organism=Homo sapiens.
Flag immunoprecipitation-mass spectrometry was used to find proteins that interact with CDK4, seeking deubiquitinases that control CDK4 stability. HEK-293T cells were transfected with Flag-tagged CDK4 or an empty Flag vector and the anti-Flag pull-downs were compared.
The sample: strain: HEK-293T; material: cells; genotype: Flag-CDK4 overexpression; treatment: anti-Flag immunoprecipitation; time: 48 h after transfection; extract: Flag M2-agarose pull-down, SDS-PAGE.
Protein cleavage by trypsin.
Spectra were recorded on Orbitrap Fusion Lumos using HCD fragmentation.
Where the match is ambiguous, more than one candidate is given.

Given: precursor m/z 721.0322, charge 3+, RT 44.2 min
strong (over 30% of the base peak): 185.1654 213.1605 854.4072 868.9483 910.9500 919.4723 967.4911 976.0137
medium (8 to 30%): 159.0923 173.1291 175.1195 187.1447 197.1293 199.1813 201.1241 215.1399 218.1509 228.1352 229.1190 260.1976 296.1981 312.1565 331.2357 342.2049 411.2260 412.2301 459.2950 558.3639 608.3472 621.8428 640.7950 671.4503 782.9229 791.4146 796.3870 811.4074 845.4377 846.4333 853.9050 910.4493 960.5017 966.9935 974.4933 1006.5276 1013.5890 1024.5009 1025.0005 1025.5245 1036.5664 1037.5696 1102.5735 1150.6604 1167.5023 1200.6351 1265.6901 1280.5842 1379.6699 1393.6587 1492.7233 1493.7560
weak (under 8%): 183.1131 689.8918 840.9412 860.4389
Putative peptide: IDLLDDSC[Propionamide]IKNEEAEALAK, 70%
Measured neutral mass: 2160.075 Da
Identified fragments: {"a2": 201.1241, "y2": 218.1509, "b2": 229.1190, "y3": 331.2357, "b3": 342.2049, "y14 2+": 796.3870, "y15 2+": 853.9050, "y15 2+ 13C": 854.4072, "y8": 860.4389, "y16 2+": 910.4493, "y16 2+ 13C": 910.9500, "y17 2+": 966.9935, "y17 2+ 13C": 967.4911, "y9": 974.4933, "y18 2+": 1024.5009, "y18 2+ 13C": 1025.0005, "y10": 1102.5735}